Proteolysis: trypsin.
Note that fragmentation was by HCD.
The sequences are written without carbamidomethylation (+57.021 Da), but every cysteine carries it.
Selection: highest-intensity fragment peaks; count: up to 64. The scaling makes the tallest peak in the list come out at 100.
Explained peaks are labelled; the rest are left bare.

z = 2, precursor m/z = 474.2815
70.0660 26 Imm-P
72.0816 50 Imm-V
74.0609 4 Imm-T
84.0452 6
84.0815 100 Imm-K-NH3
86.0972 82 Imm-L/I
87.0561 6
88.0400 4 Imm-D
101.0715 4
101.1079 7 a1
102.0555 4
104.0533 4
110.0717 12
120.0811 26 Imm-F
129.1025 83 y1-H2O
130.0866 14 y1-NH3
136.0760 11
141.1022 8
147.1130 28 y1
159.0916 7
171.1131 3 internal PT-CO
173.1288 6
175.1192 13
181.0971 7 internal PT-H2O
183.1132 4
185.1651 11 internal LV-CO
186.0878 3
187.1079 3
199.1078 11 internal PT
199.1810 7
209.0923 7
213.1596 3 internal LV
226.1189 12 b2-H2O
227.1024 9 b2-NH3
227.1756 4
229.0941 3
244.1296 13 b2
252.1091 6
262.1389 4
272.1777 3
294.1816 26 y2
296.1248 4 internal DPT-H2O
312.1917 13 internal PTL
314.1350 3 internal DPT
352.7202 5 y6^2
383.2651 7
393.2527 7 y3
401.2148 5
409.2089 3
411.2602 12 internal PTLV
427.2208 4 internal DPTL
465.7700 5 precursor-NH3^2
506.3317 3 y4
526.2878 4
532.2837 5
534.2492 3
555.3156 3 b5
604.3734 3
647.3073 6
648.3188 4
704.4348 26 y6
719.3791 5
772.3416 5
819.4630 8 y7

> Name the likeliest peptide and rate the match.
KDPTLVFK
Chance of being right: 0.99